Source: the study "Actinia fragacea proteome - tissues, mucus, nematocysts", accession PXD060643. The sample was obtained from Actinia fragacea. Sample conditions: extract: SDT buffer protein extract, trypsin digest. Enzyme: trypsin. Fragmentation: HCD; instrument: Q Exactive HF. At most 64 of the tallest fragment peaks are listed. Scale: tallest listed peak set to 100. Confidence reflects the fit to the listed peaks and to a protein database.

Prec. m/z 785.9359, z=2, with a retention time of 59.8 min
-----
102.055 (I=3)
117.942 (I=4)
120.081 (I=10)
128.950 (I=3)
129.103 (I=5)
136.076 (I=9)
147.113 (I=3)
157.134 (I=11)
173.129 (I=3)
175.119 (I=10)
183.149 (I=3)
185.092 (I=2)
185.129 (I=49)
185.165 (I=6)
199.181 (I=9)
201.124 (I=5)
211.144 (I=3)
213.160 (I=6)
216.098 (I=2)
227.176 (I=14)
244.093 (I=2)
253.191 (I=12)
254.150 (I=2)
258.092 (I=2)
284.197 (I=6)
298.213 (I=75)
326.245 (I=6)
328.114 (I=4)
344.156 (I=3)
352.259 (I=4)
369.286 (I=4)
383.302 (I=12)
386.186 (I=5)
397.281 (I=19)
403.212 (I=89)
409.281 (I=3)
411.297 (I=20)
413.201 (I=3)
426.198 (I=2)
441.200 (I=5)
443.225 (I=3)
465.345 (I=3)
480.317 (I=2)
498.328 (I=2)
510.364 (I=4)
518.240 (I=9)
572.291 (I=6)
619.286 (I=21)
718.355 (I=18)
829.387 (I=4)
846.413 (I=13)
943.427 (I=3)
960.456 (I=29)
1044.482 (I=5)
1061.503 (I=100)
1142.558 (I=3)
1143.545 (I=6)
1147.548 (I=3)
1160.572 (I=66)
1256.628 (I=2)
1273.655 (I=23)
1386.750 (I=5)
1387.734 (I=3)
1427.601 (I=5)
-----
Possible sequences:
1. LALLVTNQVTDPMR - secure, 99%
Modifications: none
Chemical formula: C68H119N19O21S
Mass error: +1.5 ppm
Observed mass: 1569.857 Da
Order not fixed by the main ion series: L1-A2, P12-M13
Assignments:
mz,ion
175.119,y1
403.212,y3
518.240,y4
619.286,y5
718.355,y6
846.413,y7
960.456,y8
1061.503,y9
1160.572,y10
1273.655,y11
1386.750,y12
185.129,b2
298.213,b3
411.297,b4
510.364,b5
386.186,y3-NH3
829.387,y7-NH3
943.427,y8-NH3
1044.482,y9-NH3
1142.558,y10-H2O
1143.545,y10-NH3
1256.628,y11-NH3
157.134,a2
383.302,a4
173.129,internal VT-CO
185.165,internal LV-CO
199.181,internal LL-CO
201.124,internal VT
213.160,internal LV
216.098,internal TN
227.176,internal LL
326.245,internal LLV
344.156,internal TNQ
397.281,internal ALLV
413.201,internal VTDP
443.225,internal VTNQ